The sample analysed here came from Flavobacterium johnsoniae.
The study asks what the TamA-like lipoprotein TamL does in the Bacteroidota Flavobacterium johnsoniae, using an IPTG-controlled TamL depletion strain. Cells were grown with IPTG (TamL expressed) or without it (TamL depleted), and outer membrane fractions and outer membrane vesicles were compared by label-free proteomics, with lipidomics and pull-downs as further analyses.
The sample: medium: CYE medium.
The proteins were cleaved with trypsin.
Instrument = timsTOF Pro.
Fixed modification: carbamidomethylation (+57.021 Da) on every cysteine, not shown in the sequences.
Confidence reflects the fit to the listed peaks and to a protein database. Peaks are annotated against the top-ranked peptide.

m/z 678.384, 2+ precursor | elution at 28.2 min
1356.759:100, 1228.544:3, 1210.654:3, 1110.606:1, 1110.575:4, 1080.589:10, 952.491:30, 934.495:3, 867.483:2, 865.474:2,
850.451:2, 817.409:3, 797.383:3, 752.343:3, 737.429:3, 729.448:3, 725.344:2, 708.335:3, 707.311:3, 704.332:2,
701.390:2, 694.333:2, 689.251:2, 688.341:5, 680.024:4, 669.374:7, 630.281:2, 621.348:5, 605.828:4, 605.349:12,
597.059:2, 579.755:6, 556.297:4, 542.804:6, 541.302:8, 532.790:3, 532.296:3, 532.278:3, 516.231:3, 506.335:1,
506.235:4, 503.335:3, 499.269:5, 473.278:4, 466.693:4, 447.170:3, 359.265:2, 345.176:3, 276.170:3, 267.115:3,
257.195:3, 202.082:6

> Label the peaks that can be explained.
359.265 (y3 +LVK) | 506.335 (y4 +F) | 865.474 (y7 +ETE) | 952.491 (y8 +S) | 1080.589 (y9 +K) | 276.170 (b2 +FK) | 1110.575 (b9) | 934.495 (y8-18) | 532.278 (y9-17(2+)) | 473.278 (b4-18) | 669.374 (precursor-18(2+)) | 345.176 (internal KSE) | 447.170 (internal SETE)

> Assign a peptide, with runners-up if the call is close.
FKKSETEFLVK
Certainty: 0.99
Alternatives: none in contention

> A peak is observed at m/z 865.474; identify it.
m/z 865.474 corresponds to y7, i.e. the last 7 residues (ETEFLVK), charge 1+.